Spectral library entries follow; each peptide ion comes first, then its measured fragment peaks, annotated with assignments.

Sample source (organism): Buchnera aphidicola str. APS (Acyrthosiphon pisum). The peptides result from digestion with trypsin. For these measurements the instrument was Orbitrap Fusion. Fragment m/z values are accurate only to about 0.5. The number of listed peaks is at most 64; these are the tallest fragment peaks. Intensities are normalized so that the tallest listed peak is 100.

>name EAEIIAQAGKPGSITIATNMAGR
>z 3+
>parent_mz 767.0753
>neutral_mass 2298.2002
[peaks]
- 120.21;30%
- 129.19;75%
- 136.11;34%
- 147.13;28%
- 155.14;29%
- 159.09;24%
- 169.15;30%
- 173.07;26% <a2>
- 175.26;31% <y1>
- 183.06;32% <b2-H2O>
- 185.24;29%
- 186.16;25%
- 187.12;31%
- 197.10;41%
- 199.21;23%
- 200.14;33%
- 201.12;33%
- 213.22;22%
- 215.19;42% <y2-NH3>
- 227.24;25%
- 243.18;38%
- 244.22;31%
- 311.16;22%
- 312.23;23% <b3-H2O>
- 313.24;24%
- 325.05;23%
- 330.12;52% <b3>
- 375.35;24%
- 397.41;23%
- 438.25;25%
- 501.09;34%
- 528.43;22%
- 553.22;26%
- 556.21;27% <b5>
- 649.30;48% <y6>
- 652.67;23%
- 702.50;47%
- 708.99;38% <y14++>
- 713.42;24%
- 716.67;26%
- 720.33;55% <y7>
- 723.57;23%
- 749.57;25%
- 757.72;29%
- 758.41;22%
- 763.08;28%
- 773.02;33% <y16++>
- 800.64;23%
- 817.74;36%
- 818.51;24%
- 828.54;28%
- 833.49;35% <y8>
- 862.56;23%
- 872.69;80% <y18++>
- 916.64;22%
- 929.21;85% <y19++>
- 934.59;36% <y9>
- 949.55;23%
- 950.50;22%
- 973.66;24%
- 993.02;43%
- 1022.60;23%
- 1288.71;100% <y13>
- 1289.77;45% <y13 M+1>
$$$$
How sure: 99%